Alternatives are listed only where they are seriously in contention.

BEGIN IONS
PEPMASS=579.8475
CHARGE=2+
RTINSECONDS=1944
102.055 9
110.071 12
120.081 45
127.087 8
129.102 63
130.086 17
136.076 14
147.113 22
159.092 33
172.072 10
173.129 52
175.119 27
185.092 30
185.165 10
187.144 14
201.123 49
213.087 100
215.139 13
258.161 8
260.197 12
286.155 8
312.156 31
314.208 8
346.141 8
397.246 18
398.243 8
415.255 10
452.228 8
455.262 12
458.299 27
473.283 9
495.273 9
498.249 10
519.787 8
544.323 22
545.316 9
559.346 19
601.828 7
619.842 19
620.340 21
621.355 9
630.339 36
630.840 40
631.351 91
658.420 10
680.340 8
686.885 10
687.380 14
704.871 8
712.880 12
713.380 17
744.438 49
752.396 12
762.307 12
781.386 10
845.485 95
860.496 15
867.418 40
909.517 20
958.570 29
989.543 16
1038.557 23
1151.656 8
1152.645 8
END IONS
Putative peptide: SLITLSAANLR
Match probability: 0.99
Formula: C50H91N15O16
Calculated monoisotopic mass: 1157.6768 Da
Bond coverage: 7 of 10
Order taken from the database: S1-L2, A8-L10
Fragment matches: 173.129 (a2) | 175.119 (y1) | 201.123 (b2) | 314.208 (b3) | 397.246 (b4-18) | 415.255 (b4) | 473.283 (y4) | 544.323 (y5) | 631.351 (y6) | 744.438 (y7) | 845.485 (y8) | 958.570 (y9)

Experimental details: Species in the dataset: Cellulophaga lytica and Pseudosulfitobacter pseudonitzschiae. Sample details: material: cells from agar colonies; medium: RMAR agar (1.2% agar). Digestion protease: trypsin. The instrument was Orbitrap Exploris 480, and the fragmentation method was HCD.